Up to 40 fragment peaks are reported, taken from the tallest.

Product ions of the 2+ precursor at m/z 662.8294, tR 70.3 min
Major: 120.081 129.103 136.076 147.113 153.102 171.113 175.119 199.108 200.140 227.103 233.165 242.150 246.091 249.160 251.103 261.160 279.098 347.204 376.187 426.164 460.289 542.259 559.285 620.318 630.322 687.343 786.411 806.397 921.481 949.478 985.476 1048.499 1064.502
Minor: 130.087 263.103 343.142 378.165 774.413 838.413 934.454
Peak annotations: 175.12 y1 +R; 460.29 y4 +SVV; 620.32 y5 +C(cam); 806.40 y6 +W; 934.45 y7 +Q; 1048.50 y8 +N; 249.16 a2; 136.08 Imm-Y
Best hit: LYNQWC(cam)SVVR (near certain, 99%)
Modifications: carbamidomethylation on C6 | Formula: C59H89N17O16S | Monoisotopic mass: 1323.6394 Da | Explained intensity: 22% | Bonds covered: 6 of 9 | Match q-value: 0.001 | Measured neutral mass: 1323.644 Da | Residues the ladder does not order: L1-Y2, S7-V9

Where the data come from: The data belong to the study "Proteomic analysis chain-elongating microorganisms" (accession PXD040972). Sample conditions: organism: Clostridium kluyveri-dominated enrichment culture; material: cell pellet; medium: mineral medium. Protease for the digest: trypsin. Acquisition details: instrument Q Exactive, fragmentation HCD.